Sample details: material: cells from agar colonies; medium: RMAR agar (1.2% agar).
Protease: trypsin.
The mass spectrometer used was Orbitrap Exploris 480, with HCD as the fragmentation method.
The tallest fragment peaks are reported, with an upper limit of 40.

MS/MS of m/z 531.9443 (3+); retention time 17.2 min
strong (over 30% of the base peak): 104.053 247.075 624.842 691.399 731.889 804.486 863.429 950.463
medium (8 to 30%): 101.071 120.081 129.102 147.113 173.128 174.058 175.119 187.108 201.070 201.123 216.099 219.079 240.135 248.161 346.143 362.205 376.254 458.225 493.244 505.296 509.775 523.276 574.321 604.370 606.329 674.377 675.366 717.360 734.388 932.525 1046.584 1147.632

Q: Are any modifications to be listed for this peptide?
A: No reportable modification.

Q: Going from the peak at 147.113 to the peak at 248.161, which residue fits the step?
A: Here the gap is 101.048, a match for threonine (T) with its residue mass of 101.048.

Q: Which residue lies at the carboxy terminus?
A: It is lysine (K).

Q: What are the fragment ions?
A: imm. Q = 101.07, imm. M = 104.05, y1-H2O+ = 129.10, y1+ = 147.11, internal VT-CO = 173.13, internal SV = 187.11, internal VT = 201.12, internal TN = 216.10, a2+ = 219.08, b2+ = 247.08, y2+ = 248.16, b3+ = 346.14, y3+ = 376.25, y4+ = 505.30, y10++ = 574.32, y5+ = 604.37, y11++ = 624.84, y12++ = 674.38, y6+ = 691.40, y13++ = 731.89, y7+ = 804.49, y9+ = 1046.58, y10+ = 1147.63

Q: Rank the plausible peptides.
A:
* MDVTTNQISVEKTK | 99%

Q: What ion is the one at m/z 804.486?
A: mz=804.486; ion=y7+; description=the last 7 residues (ISVEKTK), charge 1+

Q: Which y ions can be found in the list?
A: y1, y2, y3, y4, y5, y6, y7, y9, y10, y11, y12 and y13.

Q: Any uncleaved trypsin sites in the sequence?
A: Number missed: 1, directly after K12.